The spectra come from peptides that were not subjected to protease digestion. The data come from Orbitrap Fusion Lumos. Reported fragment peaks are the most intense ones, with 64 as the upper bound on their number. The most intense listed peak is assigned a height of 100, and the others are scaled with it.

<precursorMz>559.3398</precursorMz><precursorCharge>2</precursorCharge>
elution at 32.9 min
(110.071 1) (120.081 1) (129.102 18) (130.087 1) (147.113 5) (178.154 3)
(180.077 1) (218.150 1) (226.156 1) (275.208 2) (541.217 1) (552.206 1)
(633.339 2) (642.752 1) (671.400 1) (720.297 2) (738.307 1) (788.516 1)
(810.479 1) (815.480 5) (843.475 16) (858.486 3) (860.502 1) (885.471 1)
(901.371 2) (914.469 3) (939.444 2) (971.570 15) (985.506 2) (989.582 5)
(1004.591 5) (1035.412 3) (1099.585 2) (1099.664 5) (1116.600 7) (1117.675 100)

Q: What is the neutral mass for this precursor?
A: 1116.665 Da, calculated as (m/z − 1.00728) × 2.

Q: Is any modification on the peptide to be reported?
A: None.

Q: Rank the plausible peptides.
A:
1. ITDRFPLKK: confident

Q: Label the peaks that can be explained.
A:
  147.113 y1
  275.208 y2
  788.516 y6
  1004.591 y8
  633.339 b5
  843.475 b7
  971.570 b8
  129.102 y1-H2O
  130.087 y1-NH3
  815.480 a7
  1117.675 prec
  120.081 imm. F

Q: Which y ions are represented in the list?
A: y1, y2, y6 and y8.

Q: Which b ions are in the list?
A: b5, b7 and b8.